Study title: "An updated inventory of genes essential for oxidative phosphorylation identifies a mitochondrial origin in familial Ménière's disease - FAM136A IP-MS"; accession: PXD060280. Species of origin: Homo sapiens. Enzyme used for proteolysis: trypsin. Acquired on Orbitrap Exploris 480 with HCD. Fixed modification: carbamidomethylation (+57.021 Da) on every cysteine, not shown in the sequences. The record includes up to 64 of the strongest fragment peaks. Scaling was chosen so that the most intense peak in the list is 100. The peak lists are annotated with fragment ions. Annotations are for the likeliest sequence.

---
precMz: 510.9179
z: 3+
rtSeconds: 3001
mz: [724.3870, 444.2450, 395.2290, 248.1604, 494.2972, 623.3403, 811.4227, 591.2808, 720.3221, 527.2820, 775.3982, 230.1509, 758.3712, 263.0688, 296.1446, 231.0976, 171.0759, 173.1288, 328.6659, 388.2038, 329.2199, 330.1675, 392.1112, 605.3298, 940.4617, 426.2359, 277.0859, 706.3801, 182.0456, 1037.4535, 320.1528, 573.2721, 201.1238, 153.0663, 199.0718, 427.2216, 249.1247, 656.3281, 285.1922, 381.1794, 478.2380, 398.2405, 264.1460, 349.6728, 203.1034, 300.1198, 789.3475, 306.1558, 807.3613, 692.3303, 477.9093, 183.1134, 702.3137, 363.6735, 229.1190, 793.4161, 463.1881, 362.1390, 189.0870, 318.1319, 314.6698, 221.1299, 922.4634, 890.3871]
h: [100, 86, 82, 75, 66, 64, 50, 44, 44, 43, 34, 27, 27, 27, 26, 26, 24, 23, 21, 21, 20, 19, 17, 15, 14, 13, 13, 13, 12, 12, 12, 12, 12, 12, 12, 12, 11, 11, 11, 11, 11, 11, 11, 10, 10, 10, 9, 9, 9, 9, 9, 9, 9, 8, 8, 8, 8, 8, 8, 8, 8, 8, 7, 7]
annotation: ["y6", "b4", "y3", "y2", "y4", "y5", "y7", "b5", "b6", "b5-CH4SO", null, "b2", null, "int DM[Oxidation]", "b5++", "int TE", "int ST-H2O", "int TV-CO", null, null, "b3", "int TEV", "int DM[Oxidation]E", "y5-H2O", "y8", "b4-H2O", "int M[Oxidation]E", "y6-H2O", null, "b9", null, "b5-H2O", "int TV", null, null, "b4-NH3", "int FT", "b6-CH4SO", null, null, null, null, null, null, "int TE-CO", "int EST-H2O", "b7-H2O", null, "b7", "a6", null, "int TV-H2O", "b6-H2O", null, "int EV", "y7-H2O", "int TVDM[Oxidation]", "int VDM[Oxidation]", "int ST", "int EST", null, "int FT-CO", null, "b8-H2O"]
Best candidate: KTVDM[Oxidation]ESTEVFTK
Reliability: 0.99
PTMs: oxidation on M5
Molecular formula: C65H107N15O25S
Monoisotopic mass: 1529.7283 Da
Error: +2.3 ppm
Protein: Alpha-S2-casein (CSN1S2, P02663)